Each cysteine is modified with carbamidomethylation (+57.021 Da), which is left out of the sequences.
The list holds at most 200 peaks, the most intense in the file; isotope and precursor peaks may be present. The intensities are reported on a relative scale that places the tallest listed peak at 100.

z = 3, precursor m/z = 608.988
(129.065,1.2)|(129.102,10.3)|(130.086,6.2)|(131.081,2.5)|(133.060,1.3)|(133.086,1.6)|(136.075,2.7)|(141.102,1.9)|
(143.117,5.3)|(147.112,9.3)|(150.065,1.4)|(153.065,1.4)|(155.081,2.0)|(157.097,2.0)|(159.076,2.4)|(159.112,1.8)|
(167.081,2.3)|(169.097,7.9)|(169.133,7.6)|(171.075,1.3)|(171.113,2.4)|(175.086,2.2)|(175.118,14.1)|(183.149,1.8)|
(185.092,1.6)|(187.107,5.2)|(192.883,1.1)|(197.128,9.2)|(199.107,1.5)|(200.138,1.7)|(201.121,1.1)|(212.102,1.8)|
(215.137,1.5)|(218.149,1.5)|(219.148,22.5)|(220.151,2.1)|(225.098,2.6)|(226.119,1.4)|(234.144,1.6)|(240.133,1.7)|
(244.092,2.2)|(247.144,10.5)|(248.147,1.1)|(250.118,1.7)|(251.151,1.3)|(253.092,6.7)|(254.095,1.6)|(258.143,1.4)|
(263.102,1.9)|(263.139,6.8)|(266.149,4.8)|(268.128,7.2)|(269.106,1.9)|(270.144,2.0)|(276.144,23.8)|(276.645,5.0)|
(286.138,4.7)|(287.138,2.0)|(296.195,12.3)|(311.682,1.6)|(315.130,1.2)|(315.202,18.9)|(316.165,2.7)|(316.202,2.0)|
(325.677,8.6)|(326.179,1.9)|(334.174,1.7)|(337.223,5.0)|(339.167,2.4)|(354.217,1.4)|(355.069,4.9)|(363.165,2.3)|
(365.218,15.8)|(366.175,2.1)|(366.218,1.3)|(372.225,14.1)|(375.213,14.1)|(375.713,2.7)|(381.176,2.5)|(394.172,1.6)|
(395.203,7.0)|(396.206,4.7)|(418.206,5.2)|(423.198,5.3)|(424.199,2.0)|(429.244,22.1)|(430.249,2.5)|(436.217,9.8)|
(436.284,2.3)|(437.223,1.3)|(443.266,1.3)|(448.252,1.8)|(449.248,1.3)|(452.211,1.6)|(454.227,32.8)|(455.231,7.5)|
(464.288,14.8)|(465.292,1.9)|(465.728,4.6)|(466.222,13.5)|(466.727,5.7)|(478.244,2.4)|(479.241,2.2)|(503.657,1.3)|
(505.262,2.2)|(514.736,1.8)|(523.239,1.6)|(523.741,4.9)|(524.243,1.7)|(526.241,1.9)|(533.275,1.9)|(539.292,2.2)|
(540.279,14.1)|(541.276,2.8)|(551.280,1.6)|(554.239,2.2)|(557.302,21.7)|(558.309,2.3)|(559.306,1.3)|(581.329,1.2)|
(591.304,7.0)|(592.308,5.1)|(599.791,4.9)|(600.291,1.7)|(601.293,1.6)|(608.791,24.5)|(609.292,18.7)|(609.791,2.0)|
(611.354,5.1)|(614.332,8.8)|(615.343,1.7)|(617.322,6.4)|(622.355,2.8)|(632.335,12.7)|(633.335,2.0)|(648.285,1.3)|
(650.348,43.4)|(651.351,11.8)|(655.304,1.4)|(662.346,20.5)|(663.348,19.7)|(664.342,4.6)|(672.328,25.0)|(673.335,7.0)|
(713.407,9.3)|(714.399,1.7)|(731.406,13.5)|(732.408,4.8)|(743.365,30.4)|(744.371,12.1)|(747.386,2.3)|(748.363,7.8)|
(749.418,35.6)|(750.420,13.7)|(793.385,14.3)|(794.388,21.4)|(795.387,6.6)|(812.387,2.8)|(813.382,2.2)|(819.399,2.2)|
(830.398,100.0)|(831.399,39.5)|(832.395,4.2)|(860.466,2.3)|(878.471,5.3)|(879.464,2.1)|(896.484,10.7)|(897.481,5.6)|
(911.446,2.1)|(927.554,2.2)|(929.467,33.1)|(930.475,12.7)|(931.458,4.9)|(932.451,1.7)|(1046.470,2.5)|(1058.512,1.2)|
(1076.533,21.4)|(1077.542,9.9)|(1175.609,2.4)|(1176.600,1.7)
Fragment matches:
147.112 → y1
218.149 → y2
315.202 → y3
372.225 → y4
429.244 → y5
557.302 → y6
672.328 → y7
743.365 → y8
830.398 → y9
929.467 → y10
1076.533 → y11
1175.609 → y12
185.092 → b2
286.138 → b3
454.227 → b5
551.280 → b6
650.348 → b7
749.418 → b8
896.484 → b9
129.102 → y1-H2O
130.086 → y1-NH3
200.138 → y2-H2O
201.121 → y2-NH3
540.279 → y6-NH3
655.304 → y7-NH3
812.387 → y9-H2O
167.081 → b2-H2O
268.128 → b3-H2O
436.217 → b5-H2O
533.275 → b6-H2O
632.335 → b7-H2O
731.406 → b8-H2O
878.471 → b9-H2O
157.097 → a2
258.143 → a3
622.355 → a7
131.081 → internal SA-CO
141.102 → internal PA-CO
155.081 → internal GP
159.076 → internal SA
159.112 → internal VS-CO
169.097 → internal PA
169.133 → internal PV-CO
171.113 → internal TP-CO
187.107 → internal VS
197.128 → internal PV
199.107 → internal TP
212.102 → internal GGP
219.148 → internal VF-CO
226.119 → internal GPA
244.092 → internal DQ
247.144 → internal VF
266.149 → internal PAP
270.144 → internal TPA
296.195 → internal PVV
315.130 → internal ADQ
316.165 → internal FVS-H2O
334.174 → internal FVS
365.218 → internal PAPV
443.266 → internal PVVF
464.288 → internal PAPVV
611.354 → internal PAPVVF
220.151 → internal VF-CO 13C
248.147 → internal VF 13C
287.138 → b3 13C
316.202 → y3 13C
366.218 → internal PAPV 13C
430.249 → y5 13C
437.223 → b5-H2O 13C
455.231 → b5 13C
465.292 → internal PAPVV 13C
558.309 → y6 13C
633.335 → b7-H2O 13C
651.351 → b7 13C
673.335 → y7 13C
732.408 → b8-H2O 13C
744.371 → y8 13C
750.420 → b8 13C
831.399 → y9 13C
897.481 → b9 13C
930.475 → y10 13C
1077.542 → y11 13C
Matches: {"PSTPAPVVFVSADQGGPAK": 0.99}
Elemental formula: C82H129N21O26
Theoretical neutral mass: 1823.9418 Da
Cleavages seen: 16 of 18
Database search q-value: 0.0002
Protein: F-box only protein 46 (Fbxo46, Q8BG80)
Order not fixed by the main ion series: P1-S2, P4-A5

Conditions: Material from Mus musculus was analysed. The study asks how Anks3 mediates cilia-dependent polycystin signaling in the kidney. Anks3 was immunoprecipitated from primary kidney cell cultures of an inducible Pkd1 conditional mouse line, with (Pkd1 knockout) or without (wild type) in vitro doxycycline induction, three mice each. The Anks3 interactors and phosphorylation changes were compared by label-free proteomics. Recorded for this sample: strain: Pkd1 flox/flox; Pax8rtTA; TetOCre; material: primary kidney cell culture; extract: anti-Anks3 immunoprecipitate, 75 kDa gel band. The peptides result from digestion with trypsin. MS instrument: Q Exactive Plus.